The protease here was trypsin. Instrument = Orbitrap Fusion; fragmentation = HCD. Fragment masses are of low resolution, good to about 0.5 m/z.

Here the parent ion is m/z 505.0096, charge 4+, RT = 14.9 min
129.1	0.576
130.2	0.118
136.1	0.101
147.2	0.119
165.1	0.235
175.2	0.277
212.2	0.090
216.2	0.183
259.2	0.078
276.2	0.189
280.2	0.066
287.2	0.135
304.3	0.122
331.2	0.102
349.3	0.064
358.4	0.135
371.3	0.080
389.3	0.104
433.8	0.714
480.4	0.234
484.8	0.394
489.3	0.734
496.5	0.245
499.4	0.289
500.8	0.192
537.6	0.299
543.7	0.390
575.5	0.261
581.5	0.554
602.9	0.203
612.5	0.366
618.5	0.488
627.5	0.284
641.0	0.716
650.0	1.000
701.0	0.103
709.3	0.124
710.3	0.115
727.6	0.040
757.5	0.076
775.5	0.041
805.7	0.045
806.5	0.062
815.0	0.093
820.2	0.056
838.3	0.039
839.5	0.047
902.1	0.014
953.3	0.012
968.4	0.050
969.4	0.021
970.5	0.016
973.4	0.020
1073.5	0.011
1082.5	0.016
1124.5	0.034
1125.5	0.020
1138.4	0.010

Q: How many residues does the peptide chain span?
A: Residue count: 16.

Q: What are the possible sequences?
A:
#1 M(+15.99)QIDSKPEELDRLDRR	near certain, 99%

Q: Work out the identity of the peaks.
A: 175.2 is y1+, 331.2 is y2+, 280.2 is y4++, 650.0 is y10++, 433.8 is y10+++, 757.5 is y12++, 815.0 is y13++, 543.7 is y13+++, 581.5 is y14+++, 276.2 is b2+, 389.3 is b3+, 641.0 is y10-H2O++, 259.2 is b2-NH3+, 371.3 is b3-H2O+, 358.4 is y5++ or y8+++, 500.8 is parent-H2O++++